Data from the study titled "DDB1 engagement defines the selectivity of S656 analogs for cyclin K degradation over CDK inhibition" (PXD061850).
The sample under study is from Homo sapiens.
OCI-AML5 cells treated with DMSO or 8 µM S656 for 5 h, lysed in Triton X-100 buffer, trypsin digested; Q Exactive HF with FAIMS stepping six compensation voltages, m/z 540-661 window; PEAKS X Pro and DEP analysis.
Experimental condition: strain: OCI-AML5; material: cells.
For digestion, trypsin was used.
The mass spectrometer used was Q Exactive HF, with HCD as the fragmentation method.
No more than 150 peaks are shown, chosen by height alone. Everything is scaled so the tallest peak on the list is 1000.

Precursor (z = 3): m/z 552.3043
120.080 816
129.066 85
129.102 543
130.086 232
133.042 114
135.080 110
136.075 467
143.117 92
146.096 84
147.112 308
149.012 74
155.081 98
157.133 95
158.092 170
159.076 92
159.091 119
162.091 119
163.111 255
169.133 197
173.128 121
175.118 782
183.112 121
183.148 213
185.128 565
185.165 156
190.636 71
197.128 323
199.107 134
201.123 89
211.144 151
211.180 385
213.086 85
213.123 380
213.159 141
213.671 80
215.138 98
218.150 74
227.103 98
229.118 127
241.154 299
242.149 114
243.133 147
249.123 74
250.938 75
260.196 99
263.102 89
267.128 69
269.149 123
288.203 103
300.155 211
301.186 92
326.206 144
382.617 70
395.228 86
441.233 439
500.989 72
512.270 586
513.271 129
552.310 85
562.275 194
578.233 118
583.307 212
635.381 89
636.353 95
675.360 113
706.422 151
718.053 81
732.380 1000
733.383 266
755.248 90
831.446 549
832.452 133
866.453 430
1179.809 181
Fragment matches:
175.12,y1 +R
288.20,y2 +L
562.28,y4 +NC[Carbamidomethyl]
675.36,y5 +L
732.38,y6 +G
831.45,y7 +V
213.12,b2 +[Delta:H(2)C(2)]-SV
326.21,b3 +L
441.23,b4 +D
512.27,b5 +A
583.31,b6 +A
158.09,y1-NH3
185.13,a2
300.16,internal LDA
133.04,Imm-C(cam)
513.27,b5 isotope
733.38,y6 isotope
832.45,y7 isotope
Sequence: [Delta:H(2)C(2)]-SVLDAAQIVGLNC[Carbamidomethyl]LR, probability 0.90
Mods: an acetaldehyde adduct on the N-terminus and carbamidomethylation on C13 | Calculated monoisotopic mass: 1653.8872 Da | Error: +2.3 ppm | Share of listed intensity explained: 40% | Bond coverage: 11 of 14 | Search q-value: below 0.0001 | Source protein: Heat shock protein 105 kDa (HSPH1, Q92598) | Position in protein: 155-169 | Protein's organism: Homo sapiens | Precursor neutral mass: 1653.891 Da